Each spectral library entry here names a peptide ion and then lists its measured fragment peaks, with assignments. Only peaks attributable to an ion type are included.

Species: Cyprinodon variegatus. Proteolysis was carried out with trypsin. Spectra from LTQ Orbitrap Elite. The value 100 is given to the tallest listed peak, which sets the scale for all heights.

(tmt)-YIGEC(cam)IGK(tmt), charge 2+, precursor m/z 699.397
133.043 → 4 <C(cam) immonium>
136.076 → 5 <Y immonium>
230.170 → 100 <cleaved tag>
347.101 → 5 <internal-GEC(cam)>
365.238 → 26 <a1>
376.275 → 10 <y1>
393.233 → 42 <b1>
433.297 → 24 <y2>
478.323 → 6 <a2>
506.317 → 10 <b2>
546.381 → 8 <y3>
563.338 → 6 <b3>
664.386 → 9 <a4>
689.380 → 4 <y4-NH3>
692.383 → 10 <b4>
706.413 → 7 <y4>
824.416 → 11 <a5>
835.456 → 5 <y5>
852.413 → 12 <b5>
892.478 → 11 <y6>
937.503 → 2 <a6>
965.495 → 4 <b6>
1005.558 → 7 <y7>
1397.783 → 30 <prec>
Probability correct: 0.99

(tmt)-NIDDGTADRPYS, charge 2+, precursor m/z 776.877
112.087 → 14 <R-NH3 immonium>
136.076 → 8 <Y immonium>
230.170 → 100 <cleaved tag>
269.113 → 17 <y2>
316.218 → 27 <a1>
344.214 → 75 <b1>
366.166 → 42 <y3>
429.302 → 22 <a2>
457.298 → 19 <b2>
505.240 → 23 <y4-NH3>
522.267 → 65 <y4>
572.324 → 41 <b3>
594.293 → 8 <b9^2>
687.351 → 50 <b4>
744.373 → 31 <b5>
817.427 → 19 <a6>
827.410 → 14 <b6-H2O>
845.419 → 22 <b6>
848.385 → 6 <y8-H2O>
866.400 → 91 <y8>
981.428 → 24 <y9>
1031.483 → 23 <b8>
1552.743 → 39 <prec>
Probability correct: 0.99

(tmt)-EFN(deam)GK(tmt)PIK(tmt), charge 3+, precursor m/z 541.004
120.081 → 6 <F immonium>
230.170 → 100 <cleaved tag>
331.219 → 15 <a1>
359.213 → 28 <b1>
376.276 → 40 <y1>
478.287 → 4 <a2>
489.361 → 6 <y2>
506.281 → 8 <b2>
586.413 → 54 <y3>
621.308 → 53 <b3>
1000.690 → 60 <y5>
1035.588 → 8 <b5>
1115.719 → 17 <y6>
1620.993 → 54 <prec>
Probability correct: 0.99